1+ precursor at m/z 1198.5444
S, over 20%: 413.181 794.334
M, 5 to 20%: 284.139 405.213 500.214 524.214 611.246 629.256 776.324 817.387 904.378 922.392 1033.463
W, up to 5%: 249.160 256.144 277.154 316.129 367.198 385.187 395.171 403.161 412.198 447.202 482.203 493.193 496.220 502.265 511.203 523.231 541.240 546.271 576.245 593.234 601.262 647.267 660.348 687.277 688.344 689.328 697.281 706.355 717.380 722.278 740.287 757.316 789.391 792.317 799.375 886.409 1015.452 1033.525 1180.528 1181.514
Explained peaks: y6+ (794.334), internal PWE (413.181), internal PWESE (629.256), b6+ (817.387), internal PW (284.139), y7-H2O+ (904.378), internal PWES (500.214), b8+ (1033.463), y7+ (922.392), b3+ (405.213), y6-H2O+ (776.324), internal PW-CO (256.144), internal WE (316.129), b8-H2O+ (1015.452), a2+ (249.160), b5+ (688.344), b6-H2O+ (799.375), internal PWE-H2O (395.171), y4+ (511.203), a5+ (660.348), y5+ (697.281), b2+ (277.154), parent-H2O+ (1180.528), internal QPW (412.198), internal WES (403.161), parent-NH3+ (1181.514), a6+ (789.391), b7-H2O+ (886.409), y4-H2O+ (493.193), b4+ (502.265), internal QPWE (541.240)
Candidate sequences:
1. YIQPWESEF: 0.99
Chemical formula: C58H75N11O17; Monoisotopic mass: 1197.5342 Da; Precursor error: +2.4 ppm; Intensity explained: 85%; Backbone bonds with an ion: 6 of 8; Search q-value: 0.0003; Observed mass: 1197.537 Da

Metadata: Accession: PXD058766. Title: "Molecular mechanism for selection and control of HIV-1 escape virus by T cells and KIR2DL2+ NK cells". Organisms in this study: Homo sapiens and Human immunodeficiency virus 1. Recorded for this sample: strain: CD4.221-C*12:02; material: B lymphoblastoid cells; treatment: HIV-1 NL4-3 PolV472A infection; genotype: virus Pol V472A mutant; time: 3 days post infection; extract: HLA class I peptides (W6/32 immunoprecipitation); fraction: even fraction pool. These peptides were analyzed without prior protease digestion. Mass spectrometer used: Q Exactive HF.